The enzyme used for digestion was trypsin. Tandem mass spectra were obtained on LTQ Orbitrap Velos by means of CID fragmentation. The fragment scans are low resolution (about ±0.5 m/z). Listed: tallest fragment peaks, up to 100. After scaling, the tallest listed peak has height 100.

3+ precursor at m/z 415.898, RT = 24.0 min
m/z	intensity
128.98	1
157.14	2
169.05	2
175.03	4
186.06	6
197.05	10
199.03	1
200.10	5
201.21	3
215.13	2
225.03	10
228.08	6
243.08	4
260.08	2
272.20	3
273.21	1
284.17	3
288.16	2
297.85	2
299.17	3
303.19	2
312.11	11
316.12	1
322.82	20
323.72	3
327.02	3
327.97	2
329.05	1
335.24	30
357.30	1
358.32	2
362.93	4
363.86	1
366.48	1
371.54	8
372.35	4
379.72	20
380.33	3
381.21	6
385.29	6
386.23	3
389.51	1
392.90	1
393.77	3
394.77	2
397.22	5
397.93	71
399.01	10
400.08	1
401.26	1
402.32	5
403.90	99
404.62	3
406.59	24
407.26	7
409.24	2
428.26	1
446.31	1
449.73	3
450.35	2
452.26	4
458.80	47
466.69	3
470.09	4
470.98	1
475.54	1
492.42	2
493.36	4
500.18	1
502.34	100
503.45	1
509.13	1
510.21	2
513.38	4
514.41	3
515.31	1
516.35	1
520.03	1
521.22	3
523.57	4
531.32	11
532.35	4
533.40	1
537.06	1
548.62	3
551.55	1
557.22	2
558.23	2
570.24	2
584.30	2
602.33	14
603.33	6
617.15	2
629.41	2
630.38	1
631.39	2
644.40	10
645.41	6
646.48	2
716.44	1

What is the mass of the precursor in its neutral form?
The m/z less the proton mass (1.00728), all multiplied by 3, is 1244.672 Da.

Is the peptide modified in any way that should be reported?
No, none to report.

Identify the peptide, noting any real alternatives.
EISSANLEVKR
Confidence in the match: 0.99

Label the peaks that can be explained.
{"175.03": "y1", "215.13": "a2", "225.03": "b2-18", "243.08": "b2", "312.11": "b3-18", "322.82": "y5^2+", "335.24": "y9^3+", "379.72": "y6^2+", "402.32": "y3", "406.59": "y7-18^2+ or y7-17^2+", "458.80": "y8^2+", "502.34": "y9^2+", "531.32": "y4", "532.35": "y4 isotope", "602.33": "b6", "603.33": "b6 isotope", "644.40": "y5"}

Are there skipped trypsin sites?
n = 1; after K10.

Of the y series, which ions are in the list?
y1, y3, y4, y5, y6, y8 and y9.

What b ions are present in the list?
b2 and b6.